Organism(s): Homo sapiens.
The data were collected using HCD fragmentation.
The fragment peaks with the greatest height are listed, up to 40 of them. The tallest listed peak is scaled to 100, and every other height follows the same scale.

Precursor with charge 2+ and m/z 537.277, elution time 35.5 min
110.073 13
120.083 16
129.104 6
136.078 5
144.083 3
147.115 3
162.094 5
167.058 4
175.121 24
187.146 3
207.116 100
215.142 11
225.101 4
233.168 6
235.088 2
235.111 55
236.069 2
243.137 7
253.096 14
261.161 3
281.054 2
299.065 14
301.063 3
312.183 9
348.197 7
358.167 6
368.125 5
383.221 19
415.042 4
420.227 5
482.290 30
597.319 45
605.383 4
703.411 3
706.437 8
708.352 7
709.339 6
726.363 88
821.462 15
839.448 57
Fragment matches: {"y1": 175.121, "y2": 312.183, "y3": 383.221, "y4": 482.290, "y5": 597.319, "y6": 726.363, "y7": 839.448, "y7 2+": 420.227, "b2": 235.111, "b3": 348.197, "y6-H2O": 708.352, "y6-NH3": 709.339, "a2": 207.116, "internal-IE-CO": 215.142, "internal-FI-CO": 233.168, "internal-IE": 243.137, "internal-FI": 261.161, "internal-IED": 358.167, "immonium H": 110.073, "immonium F": 120.083}
Suggested sequence: SFIEDVAHR
Assignment confidence: 99%
Calculated monoisotopic mass: 1072.5302 Da; Residues the ladder does not order: S1-F2